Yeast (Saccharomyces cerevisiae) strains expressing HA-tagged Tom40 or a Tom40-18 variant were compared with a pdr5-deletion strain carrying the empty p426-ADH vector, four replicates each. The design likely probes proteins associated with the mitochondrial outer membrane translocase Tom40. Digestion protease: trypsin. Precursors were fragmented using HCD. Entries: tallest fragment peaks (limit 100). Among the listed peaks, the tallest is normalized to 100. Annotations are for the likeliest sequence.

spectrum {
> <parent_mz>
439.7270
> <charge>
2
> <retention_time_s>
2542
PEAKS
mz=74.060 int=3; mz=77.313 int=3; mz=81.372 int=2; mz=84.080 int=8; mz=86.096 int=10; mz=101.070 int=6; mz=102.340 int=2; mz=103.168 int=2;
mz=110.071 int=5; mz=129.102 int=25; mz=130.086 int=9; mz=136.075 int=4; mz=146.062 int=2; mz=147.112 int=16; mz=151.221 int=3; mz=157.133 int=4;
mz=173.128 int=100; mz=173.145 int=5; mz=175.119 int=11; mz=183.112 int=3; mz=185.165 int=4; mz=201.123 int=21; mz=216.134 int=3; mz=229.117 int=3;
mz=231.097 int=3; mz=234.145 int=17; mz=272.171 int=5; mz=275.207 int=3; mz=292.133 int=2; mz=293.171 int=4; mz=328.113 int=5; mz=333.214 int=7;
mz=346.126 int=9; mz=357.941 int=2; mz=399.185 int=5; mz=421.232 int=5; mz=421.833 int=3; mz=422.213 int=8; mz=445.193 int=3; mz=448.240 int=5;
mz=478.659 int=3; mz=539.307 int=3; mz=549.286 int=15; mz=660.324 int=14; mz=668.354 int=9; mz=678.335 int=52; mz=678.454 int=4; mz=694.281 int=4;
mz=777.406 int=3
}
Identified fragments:
147.112: y1 +K
234.145: y2 +S
333.214: y3 +V
448.240: y4 +D
549.286: y5 +T
678.335: y6 +E
777.406: y7 +V
201.123: b2 +TV
129.102: y1-H2O
130.086: y1-NH3
216.134: y2-H2O
660.324: y6-H2O
183.112: b2-H2O
74.060: a1
173.128: a2
229.117: internal VE
231.097: internal ET
328.113: internal ETD-H2O
346.126: internal ETD
445.193: internal VETD
84.080: Imm-K-NH3
Best match: TVETDVSK, confident
Mass error: +0.2 ppm; Bond coverage: 7 of 7; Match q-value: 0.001; Residues whose order the peaks leave open: none